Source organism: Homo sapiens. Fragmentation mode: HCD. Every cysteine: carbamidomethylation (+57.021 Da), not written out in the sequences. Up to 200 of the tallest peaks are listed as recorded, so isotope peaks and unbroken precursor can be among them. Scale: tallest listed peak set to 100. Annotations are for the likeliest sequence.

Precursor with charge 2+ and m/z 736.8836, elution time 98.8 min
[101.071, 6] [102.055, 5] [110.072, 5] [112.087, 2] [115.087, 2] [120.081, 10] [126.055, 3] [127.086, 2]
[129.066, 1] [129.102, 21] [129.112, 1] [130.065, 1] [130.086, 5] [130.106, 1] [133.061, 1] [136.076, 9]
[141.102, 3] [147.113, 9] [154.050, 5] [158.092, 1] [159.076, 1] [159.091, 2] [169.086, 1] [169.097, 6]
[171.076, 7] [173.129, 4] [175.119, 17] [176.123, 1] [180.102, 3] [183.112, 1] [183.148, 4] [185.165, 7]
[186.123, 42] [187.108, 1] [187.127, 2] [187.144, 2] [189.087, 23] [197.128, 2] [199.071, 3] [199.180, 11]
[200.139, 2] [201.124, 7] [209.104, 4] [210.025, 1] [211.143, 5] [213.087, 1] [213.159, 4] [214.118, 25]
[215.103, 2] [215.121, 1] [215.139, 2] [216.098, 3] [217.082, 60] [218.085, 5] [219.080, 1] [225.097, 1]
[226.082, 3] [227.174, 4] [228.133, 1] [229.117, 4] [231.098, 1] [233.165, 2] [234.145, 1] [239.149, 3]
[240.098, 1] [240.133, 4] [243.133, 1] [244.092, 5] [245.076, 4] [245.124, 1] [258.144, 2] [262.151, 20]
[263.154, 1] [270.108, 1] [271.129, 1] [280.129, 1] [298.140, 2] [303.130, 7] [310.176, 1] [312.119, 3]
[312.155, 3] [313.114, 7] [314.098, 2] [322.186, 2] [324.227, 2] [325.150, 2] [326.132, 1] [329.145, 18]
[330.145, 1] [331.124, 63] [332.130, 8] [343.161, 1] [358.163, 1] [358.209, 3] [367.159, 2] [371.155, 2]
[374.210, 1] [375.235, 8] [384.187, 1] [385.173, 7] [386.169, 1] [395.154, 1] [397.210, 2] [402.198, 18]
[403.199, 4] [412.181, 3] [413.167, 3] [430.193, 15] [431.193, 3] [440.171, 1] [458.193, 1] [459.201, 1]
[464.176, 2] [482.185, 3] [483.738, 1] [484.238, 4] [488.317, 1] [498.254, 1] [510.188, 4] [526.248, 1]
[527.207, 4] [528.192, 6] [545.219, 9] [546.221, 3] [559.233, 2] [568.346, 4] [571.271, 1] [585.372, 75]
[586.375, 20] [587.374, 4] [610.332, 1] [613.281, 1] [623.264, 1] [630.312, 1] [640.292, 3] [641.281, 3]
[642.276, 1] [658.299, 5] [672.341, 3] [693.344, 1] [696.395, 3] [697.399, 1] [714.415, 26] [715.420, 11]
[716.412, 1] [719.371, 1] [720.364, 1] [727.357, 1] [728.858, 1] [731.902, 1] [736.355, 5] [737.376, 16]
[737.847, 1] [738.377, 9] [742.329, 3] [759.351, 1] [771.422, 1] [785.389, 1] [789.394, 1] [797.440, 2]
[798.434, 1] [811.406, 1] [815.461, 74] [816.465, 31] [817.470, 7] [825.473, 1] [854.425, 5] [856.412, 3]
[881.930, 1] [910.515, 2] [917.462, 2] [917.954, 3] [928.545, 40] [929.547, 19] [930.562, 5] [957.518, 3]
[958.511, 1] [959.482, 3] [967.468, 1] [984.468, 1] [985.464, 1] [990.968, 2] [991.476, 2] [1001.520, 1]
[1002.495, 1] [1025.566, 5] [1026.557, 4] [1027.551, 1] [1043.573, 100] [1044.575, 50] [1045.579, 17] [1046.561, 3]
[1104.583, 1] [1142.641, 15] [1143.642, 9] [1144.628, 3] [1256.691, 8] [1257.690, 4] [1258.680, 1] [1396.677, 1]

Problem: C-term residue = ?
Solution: Arginine, R.

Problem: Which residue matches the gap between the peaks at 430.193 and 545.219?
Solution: Gap 115.026: aspartate (D), residue mass 115.027.

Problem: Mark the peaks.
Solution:
175.12  y1
262.15  y2
375.24  y3
488.32  y4
585.37  y5
714.42  y6
815.46  y7
928.55  y8
1043.57  y9
1142.64  y10
1256.69  y11
217.08  b2
331.12  b3
430.19  b4
545.22  b5
658.30  b6
759.35  b7
158.09  y1-NH3
245.12  y2-NH3
358.21  y3-NH3
568.35  y5-NH3
1025.57  y9-H2O
199.07  b2-H2O
313.11  b3-H2O
314.10  b3-NH3
412.18  b4-H2O
413.17  b4-NH3
527.21  b5-H2O
528.19  b5-NH3
640.29  b6-H2O
641.28  b6-NH3
742.33  b7-NH3
189.09  a2
303.13  a3
402.20  a4
630.31  a6
173.13  internal IS-CO
183.11  internal IS-H2O
183.15  internal PI-CO
186.12  internal NV-CO
187.11  internal VD-CO
187.14  internal LT-CO
197.13  internal LT-H2O
199.18  internal II-CO
201.12  internal IS
211.14  internal PI
213.09  internal TE-H2O
214.12  internal NV
215.10  internal VD
215.14  internal LT
216.10  internal EN-CO
226.08  internal EN-H2O
227.17  internal II
229.12  internal DL
231.10  internal TE
244.09  internal EN
324.23  internal PII
325.15  internal ENV-H2O
329.15  internal NVD
343.16  internal ENV
102.06  imm. E
112.09  imm. R-NH3
129.11  imm. R
176.12  y1 isotope
187.13  internal NV-CO isotope
215.12  internal NV isotope
218.09  b2 isotope
263.15  y2 isotope
330.15  internal NVD isotope
332.13  b3 isotope
403.20  a4 isotope
431.19  b4 isotope
546.22  b5 isotope
586.38  y5 isotope
587.37  y5 2nd isotope
715.42  y6 isotope
816.47  y7 isotope
817.47  y7 2nd isotope
929.55  y8 isotope
1044.58  y9 isotope
1045.58  y9 2nd isotope
1143.64  y10 isotope
1257.69  y11 isotope

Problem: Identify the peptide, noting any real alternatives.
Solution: SENVDLTEPIISR
Reliability: 99%

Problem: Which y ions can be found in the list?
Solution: y1, y2, y3, y4, y5, y6, y7, y8, y9, y10 and y11.

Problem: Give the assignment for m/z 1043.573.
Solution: At m/z 1043.573: y9, corresponding to the last 9 residues (DLTEPIISR), charge 1+.